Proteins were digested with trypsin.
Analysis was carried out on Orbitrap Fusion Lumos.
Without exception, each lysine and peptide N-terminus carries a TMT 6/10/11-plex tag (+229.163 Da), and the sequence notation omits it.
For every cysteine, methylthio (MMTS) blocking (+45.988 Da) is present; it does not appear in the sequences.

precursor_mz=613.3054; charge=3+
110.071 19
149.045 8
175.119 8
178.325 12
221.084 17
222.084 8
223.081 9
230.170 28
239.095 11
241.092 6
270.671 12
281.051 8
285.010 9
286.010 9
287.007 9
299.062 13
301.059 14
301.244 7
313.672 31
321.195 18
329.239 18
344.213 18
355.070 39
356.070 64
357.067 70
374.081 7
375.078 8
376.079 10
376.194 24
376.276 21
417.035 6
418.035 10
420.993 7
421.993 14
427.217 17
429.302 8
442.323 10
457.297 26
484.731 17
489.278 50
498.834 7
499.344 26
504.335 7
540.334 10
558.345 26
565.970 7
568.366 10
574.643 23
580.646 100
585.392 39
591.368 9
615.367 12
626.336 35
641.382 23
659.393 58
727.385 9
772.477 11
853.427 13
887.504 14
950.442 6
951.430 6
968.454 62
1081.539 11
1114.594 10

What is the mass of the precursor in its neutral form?
It comes to 1836.894 Da, via (m/z − 1.00728) × 3.

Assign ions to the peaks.
175.119: y1 +R; 376.194: y3 +NS; 489.278: y4 +L; 626.336: y5 +H; 313.672: y5++; 727.385: y6 +T; 344.213: b1 +N; 457.297: b2 +I; 558.345: b3 +T; 659.393: b4 +T; 772.477: b5 +I; 887.504: b6 +D; 853.427: y8-H3PO4; 427.217: y8-H3PO4++; 968.454: y9-H3PO4; 484.731: y9-H3PO4++; 1081.539: y10-H3PO4; 540.334: b3-H2O; 641.382: b4-H2O; 1114.594: b9-H3PO4; 429.302: a2; 580.646: precursor-H3PO4+++; 110.071: immonium H; 230.170: whole tag

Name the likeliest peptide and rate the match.
NITTIDS(+79.97)GTHLNSR - almost certain, 98%